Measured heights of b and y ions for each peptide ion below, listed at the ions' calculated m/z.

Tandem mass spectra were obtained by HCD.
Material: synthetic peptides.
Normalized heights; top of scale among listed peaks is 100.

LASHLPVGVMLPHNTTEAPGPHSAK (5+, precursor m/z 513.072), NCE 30
147.11, 6 "y1"
185.13, 6 "b2"
261.66, 3 "b5(2+)"
270.15, 6 "y5(2+)"
305.18, 10 "y3"
310.18, 11 "b6(2+)"
347.19, 79 "y7(2+)"
359.72, 2 "b7(2+)"
382.71, 13 "y8(2+)"
409.22, 41 "b4"
442.24, 2 "y4"
449.55, 2 "y13(3+)"
481.90, 23 "y14(3+)"
522.30, 50 "b5"
539.29, 18 "y5"
548.28, 2 "y11(2+)"
563.28, 8 "y16(3+)"
596.32, 26 "y6"
619.36, 10 "b6"
673.83, 16 "y13(2+)"
680.68, 8 "y20(3+)"
693.37, 100 "y7"
722.35, 61 "y14(2+)"
764.40, 18 "y8"
775.45, 20 "b8"
778.89, 14 "y15(2+)"
834.95, 2 "b16(2+)"
844.41, 24 "y16(2+)"
874.51, 7 "b9"
893.45, 9 "y9"
922.46, 15 "y18(2+)"
971.99, 3 "y19(2+)"
994.50, 7 "y10"
1005.55, 6 "b10"
1095.54, 7 "y11"
1209.59, 10 "y12"

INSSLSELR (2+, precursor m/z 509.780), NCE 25
175.12, 3 "y1"
228.13, 41 "b2"
288.20, 7 "y2"
309.18, 1 "y5(2+)"
315.17, 8 "b3"
396.22, 1 "y7(2+)"
402.20, 3 "b4"
417.25, 5 "y3"
453.24, 5 "y8(2+)"
504.28, 31 "y4"
515.28, 1 "b5"
617.36, 26 "y5"
704.39, 25 "y6"
791.43, 100 "y7"
905.47, 43 "y8"

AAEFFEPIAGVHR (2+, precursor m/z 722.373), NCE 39
143.08, 52 "b2"
175.12, 30 "y1"
272.12, 45 "b3"
312.18, 11 "y2"
326.70, 1 "y6(2+)"
375.22, 5 "y7(2+)"
411.25, 2 "y3"
419.19, 8 "b4"
468.27, 13 "y4"
539.30, 19 "y5"
566.26, 1 "b5"
652.39, 6 "y6"
749.44, 100 "y7"
878.48, 25 "y8"
1025.55, 25 "y9"
1172.62, 8 "y10"
1301.66, 2 "y11"

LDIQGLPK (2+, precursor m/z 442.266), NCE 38
147.11, 61 "y1"
229.12, 25 "b2"
244.17, 100 "y2"
357.25, 3 "y3"
414.27, 19 "y4"
527.28, 5 "b5"
542.33, 11 "y5"
655.41, 11 "y6"
770.44, 14 "y7"

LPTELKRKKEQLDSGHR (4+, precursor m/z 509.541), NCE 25
156.59, 1 "y2(2+)"
175.12, 2 "y1"
211.14, 2 "b2"
228.62, 2 "y4(2+)"
369.20, 1 "y3"
441.23, 1 "b4"
451.27, 1 "b11(3+)"
456.23, 4 "y4"
488.97, 1 "b12(3+)"
494.61, 1 "y12(3+)"
527.31, 3 "b13(3+)"
532.31, 2 "y13(3+)"
556.32, 1 "b14(3+)"
571.26, 3 "y5"
575.32, 3 "y14(3+)"
575.33, 3 "b15(3+)"
599.32, 1 "y10(2+)"
609.01, 33 "y15(3+)"
621.01, 2 "b16(3+)"
641.36, 100 "y16(3+)"
676.41, 2 "b11(2+)"
677.37, 1 "y11(2+)"
684.34, 1 "y6"
732.95, 1 "b12(2+)"
790.46, 1 "b13(2+)"
862.48, 1 "y14(2+)"
862.49, 1 "b15(2+)"